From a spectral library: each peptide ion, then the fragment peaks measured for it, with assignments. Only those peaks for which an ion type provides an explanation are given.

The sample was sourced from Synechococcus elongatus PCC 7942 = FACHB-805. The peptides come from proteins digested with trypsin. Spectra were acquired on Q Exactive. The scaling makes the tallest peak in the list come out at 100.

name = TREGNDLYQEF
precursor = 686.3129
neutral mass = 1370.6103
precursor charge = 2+
|MZ|intensity (%)|Ion|
|-----|-----|-----|
|136.076|100|imm(Y)|
|673.289|72|b6|
|120.081|46|imm(F)|
|166.086|40|y1|
|786.373|40|b7|
|277.118|30|y2-H2O|
|949.438|21|b8|
|921.442|20|a8|
|101.071|15|imm(Q)|
|1077.496|13|b9|
|1049.499|11|a9|
|405.177|11|y3-H2O|
|258.108|10|int. QE|
|102.055|10|imm(E)|
|292.129|9|int. YQ|
|240.098|7|int. QE-H2O|
|241.130|6|b2-NH3|
|258.156|6|b2|
|230.114|5|int. QE-CO|
|337.149|5|b6(2+)|
|558.262|3|b5|
|1178.535|3|a10|
|1206.528|3|b10|
|769.347|3|b7-NH3|
|387.198|2|b3|
|758.377|2|a7|
|656.267|2|b6-NH3|
|416.141|2|int. EGND|
|655.278|2|b6-H2O|
|295.129|2|y2|
|393.691|2|b7(2+)|
$$$$
Probability correct: 0.99

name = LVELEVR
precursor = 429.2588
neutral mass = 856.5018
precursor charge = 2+
|MZ|intensity (%)|Ion|
|-----|-----|-----|
|185.165|100|a2|
|645.356|87|y5|
|274.187|47|y2|
|175.119|45|y1|
|516.314|27|y4|
|744.424|24|y6|
|213.160|19|b2|
|158.092|19|y1-NH3|
|627.345|14|y5-H2O|
|215.139|13|int. EL-CO|
|257.161|11|y2-NH3|
|243.134|10|int. EL|
|403.230|10|y3|
|201.123|10|int. VE-CO|
|229.118|7|int. VE|
|102.055|7|imm(E)|
|372.176|5|int. ELE|
|342.202|5|b3|
|225.123|5|int. EL-H2O|
|354.165|4|int. ELE-H2O|
|112.087|4|imm(R-NH3)|
$$$$
Probability correct: 0.99

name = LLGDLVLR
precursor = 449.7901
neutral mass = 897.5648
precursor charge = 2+
|MZ|intensity (%)|Ion|
|-----|-----|-----|
|672.403|100|y6|
|199.180|78|a2|
|500.355|49|y4|
|175.119|36|y1|
|785.486|29|y7|
|286.140|27|int. LGD|
|271.176|13|y2-NH3|
|227.175|10|b2|
|387.271|8|y3|
|288.202|6|y2|
|615.384|6|y5|
|385.207|6|int. GDLV|
|185.165|6|int. LV-CO|
|158.092|5|y1-NH3|
|370.244|4|y3-NH3|
|213.160|4|int. LV|
|171.112|4|int. LG|
|399.223|2|b4|
$$$$
Probability correct: 0.99

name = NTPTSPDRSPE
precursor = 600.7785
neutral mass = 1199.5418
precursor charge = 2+
|MZ|intensity (%)|Ion|
|-----|-----|-----|
|985.457|100|y9|
|787.358|87|y7|
|700.324|79|y6|
|888.404|68|y8|
|188.103|66|a2|
|171.113|54|int. TP-CO|
|199.107|41|int. TP|
|181.097|36|int. TP-H2O|
|216.098|35|b2|
|488.244|29|y4|
|493.231|28|y9(2+)|
|245.113|24|y2|
$$$$
Probability correct: 0.99